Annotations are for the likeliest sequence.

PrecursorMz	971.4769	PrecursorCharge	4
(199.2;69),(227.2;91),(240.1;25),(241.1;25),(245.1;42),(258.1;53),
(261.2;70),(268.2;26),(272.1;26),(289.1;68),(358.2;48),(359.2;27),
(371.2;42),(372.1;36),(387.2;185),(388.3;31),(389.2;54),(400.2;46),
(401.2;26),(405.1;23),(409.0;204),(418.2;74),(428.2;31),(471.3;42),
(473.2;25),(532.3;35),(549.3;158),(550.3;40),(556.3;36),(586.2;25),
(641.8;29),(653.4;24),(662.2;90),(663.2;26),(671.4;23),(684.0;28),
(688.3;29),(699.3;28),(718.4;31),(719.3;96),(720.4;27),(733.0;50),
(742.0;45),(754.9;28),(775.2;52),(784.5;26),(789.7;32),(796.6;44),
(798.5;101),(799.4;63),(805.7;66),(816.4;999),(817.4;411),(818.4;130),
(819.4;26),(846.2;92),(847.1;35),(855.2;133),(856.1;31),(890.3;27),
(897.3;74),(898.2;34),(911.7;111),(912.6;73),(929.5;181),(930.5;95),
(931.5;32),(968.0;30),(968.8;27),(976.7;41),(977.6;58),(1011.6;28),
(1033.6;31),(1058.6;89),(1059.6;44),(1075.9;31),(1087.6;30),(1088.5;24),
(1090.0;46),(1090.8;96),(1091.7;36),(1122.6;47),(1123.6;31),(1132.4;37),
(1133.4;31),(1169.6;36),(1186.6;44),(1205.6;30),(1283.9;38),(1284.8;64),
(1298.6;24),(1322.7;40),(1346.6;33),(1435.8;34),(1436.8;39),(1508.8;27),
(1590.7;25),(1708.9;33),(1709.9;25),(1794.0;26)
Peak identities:
- y3 +GGK, 261.2
- y4 +Q, 389.2
- y5 +C[Carbamidomethyl], 549.3
- y6 +L, 662.2
- y7 +G, 719.3
- y8 +P, 816.4
- y8++, 409.0
- y9 +L, 929.5
- y10 +E, 1058.6
- y11 +Q, 1186.6
- y12 +C[Carbamidomethyl], 1346.6
- y14 +DE, 1590.7
- b2 +IL, 227.2
- b3 +C[Carbamidomethyl], 387.2
- b8, 784.5
- b12, 1298.6
- b14 +PI, 1508.8
- b14++, 754.9
- b16 +TV, 1708.9
- b16++, 855.2
- b17++ +I, 911.7
- y5-NH3, 532.3
- y8-H2O, 798.5
- y11-NH3, 1169.6
- a2, 199.2
- b3 iso1, 388.3
- y5 iso1, 550.3
- y6 iso1, 663.2
- y7 iso1, 720.4
- y8 iso1, 817.4
- y9 iso1, 930.5
- b16 iso1, 1709.9
Call: ILC[Carbamidomethyl]PGGEGFRPNPITVILEDIDEC[Carbamidomethyl]QELPGLC[Carbamidomethyl]QGGK with an M+1 precursor [90%]
Modifications: carbamidomethylation on C3, carbamidomethylation on C24 and carbamidomethylation on C31
Molecular formula: C167H269N45O55S3
Monoisotopic mass: 3880.8798 Da
Matched intensity: 56%
Cleavages seen: 18 of 34
Taxon: Homo sapiens
Order not fixed by the main ion series: P4-G8, F9-N12, P13-I14, T15-V16, L18-I21, D22-E23, G33-K35

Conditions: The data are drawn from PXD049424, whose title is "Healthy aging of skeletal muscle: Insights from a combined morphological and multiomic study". Sample organism: Homo sapiens. Sample conditions: material: skeletal muscle biopsy; clinical group: healthy (no neuromuscular disorder); extract: whole tissue protein lysate, tryptic digest. Digestion enzyme: trypsin. For these measurements the instrument was Orbitrap Fusion Lumos and fragmentation was done by HCD. MS2 resolution: low (0.5 m/z tolerance).